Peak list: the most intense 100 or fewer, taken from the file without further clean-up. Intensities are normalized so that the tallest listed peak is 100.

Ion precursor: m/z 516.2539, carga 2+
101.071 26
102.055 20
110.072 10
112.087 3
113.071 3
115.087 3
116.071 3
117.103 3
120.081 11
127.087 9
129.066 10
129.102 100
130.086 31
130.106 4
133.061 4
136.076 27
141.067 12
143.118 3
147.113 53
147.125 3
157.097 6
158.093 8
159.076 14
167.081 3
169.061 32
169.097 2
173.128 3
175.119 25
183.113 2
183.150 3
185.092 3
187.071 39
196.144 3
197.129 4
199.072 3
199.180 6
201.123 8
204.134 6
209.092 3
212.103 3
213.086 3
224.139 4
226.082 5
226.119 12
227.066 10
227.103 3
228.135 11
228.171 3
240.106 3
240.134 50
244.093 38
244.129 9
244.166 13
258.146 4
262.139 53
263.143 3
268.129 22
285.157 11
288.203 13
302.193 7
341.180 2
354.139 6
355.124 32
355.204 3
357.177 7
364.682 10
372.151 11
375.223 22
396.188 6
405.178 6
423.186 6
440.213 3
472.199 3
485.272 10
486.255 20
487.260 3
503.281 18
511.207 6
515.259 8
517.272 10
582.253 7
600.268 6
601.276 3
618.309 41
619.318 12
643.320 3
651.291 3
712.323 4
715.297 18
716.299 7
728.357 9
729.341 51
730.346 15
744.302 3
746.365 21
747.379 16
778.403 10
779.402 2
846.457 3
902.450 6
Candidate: EGVQDQLDK
Confidence: 0.99
Error: +0.1 ppm | Bonds covered: 8 of 8 | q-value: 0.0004 | Source protein: AAA+ ATPase domain-containing protein (PHATRDRAFT_42728, B7FPB9) | Position in protein: 214-222 | Neutral mass: 1030.493 Da | Order not fixed by the main ion series: none
Annotated peaks: 129.102 y1-H2O | 147.113 y1 | 262.139 y2 | 729.341 y6-NH3 | 618.309 y5 | 187.071 b2 | 244.093 internal QD | 169.061 b2-H2O | 130.086 y1-NH3 | 101.071 imm Q | 375.223 y3 | 268.129 b3-H2O | 746.365 y6 | 102.055 a1 | 486.255 y4-NH3 | 503.281 y4 | 730.346 y6-NH3 M+1 | 159.076 a2 | 619.318 y5 M+1 | 285.157 internal GVQ | 372.151 internal QDQ | 228.135 internal VQ | 485.272 y4-H2O | 364.682 y6-H2O++ | 244.129 y2-H2O | 728.357 y6-H2O | 357.177 internal DQL | 157.097 internal GV | 396.188 b4-H2O | 902.450 y8 | 258.146 a3 | 130.106 y1-H2O M+1 | 263.143 y2 M+1 | 487.260 y4-NH3 M+1

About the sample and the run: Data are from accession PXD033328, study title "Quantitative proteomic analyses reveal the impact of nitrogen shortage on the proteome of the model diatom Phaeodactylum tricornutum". The sample comes from Phaeodactylum tricornutum. Recorded for this sample: strain: Pt1 CCMP2561; material: cells; time: 7 days. Protein cleavage by trypsin. The fragmentation method was HCD, and the measurements were made on Q Exactive HF.